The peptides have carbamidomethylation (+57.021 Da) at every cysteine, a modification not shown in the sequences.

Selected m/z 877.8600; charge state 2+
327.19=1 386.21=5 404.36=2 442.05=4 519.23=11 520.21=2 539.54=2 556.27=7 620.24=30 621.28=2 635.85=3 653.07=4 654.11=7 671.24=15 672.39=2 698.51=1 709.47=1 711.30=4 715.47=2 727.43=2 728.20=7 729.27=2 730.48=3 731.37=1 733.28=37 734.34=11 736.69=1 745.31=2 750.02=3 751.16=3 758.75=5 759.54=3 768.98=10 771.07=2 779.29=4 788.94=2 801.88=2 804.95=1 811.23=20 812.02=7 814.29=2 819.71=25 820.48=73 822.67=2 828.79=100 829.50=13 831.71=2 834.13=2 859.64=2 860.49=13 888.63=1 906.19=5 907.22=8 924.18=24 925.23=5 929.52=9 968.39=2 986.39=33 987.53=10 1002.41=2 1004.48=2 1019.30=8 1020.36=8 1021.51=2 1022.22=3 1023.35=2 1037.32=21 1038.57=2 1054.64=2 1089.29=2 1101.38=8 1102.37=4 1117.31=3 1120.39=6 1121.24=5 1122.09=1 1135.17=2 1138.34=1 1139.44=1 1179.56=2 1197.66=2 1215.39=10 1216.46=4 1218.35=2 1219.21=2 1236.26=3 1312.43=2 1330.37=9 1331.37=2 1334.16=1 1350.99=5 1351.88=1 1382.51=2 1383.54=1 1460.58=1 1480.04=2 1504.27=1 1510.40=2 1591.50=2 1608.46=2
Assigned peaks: 386.21 (y3-18), 442.05 (b5-98), 519.23 (y4), 520.21 (y4 13C), 556.27 (b6-98), 620.24 (y5), 621.28 (y5 13C), 654.11 (b6), 671.24 (b7-98), 672.39 (b7-98 13C), 728.20 (b8-98), 729.27 (b8-98 13C), 730.48 (y13^2+), 733.28 (y6), 734.34 (y6 13C), 758.75 (y14^2+), 768.98 (b7), 828.79 (p-98^2+), 906.19 (b9-17), 924.18 (b10-98), 925.23 (b10-98 13C), 929.52 (y8), 968.39 (y9-18), 986.39 (y9), 987.53 (y9 13C), 1022.22 (b10), 1023.35 (b10 13C), 1037.32 (b11-98), 1101.38 (y10), 1102.37 (y10 13C), 1117.31 (b11-18), 1135.17 (b11), 1138.34 (b12-98), 1215.39 (y11), 1216.46 (y11 13C), 1218.35 (b12-18), 1219.21 (b12-18 13C), 1236.26 (b12), 1330.37 (y12), 1331.37 (y12 13C), 1382.51 (b14-98), 1383.54 (b14-98 13C), 1591.50 (b15-17), 1608.46 (b15)
Interpretation: S[Phospho]AGEDNDGPVLTDEQK (prob. 99%)
PTMs: phosphorylation on S1
Chemical formula: C67H108N19O34P
Theoretical neutral mass: 1753.7044 Da
Share of listed intensity explained: 61%
Cleavages seen: 11 of 15
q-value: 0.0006
Taxon: Mus musculus
Precursor neutral mass: 1753.705 Da
Residues the ladder does not order: S1-A2, P9-V10, D13-Q15

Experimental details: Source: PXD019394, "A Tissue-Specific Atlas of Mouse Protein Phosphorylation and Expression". Organism(s): Mus musculus. Sample details: run type: fraction series; material: testis; extract: phosphopeptides, SCX-IMAC enrichment; fraction: 3. Proteolysis was carried out with trypsin. Mass spectrometer LTQ Orbitrap, fragmentation CID. MS2 resolution: low (0.5 m/z tolerance).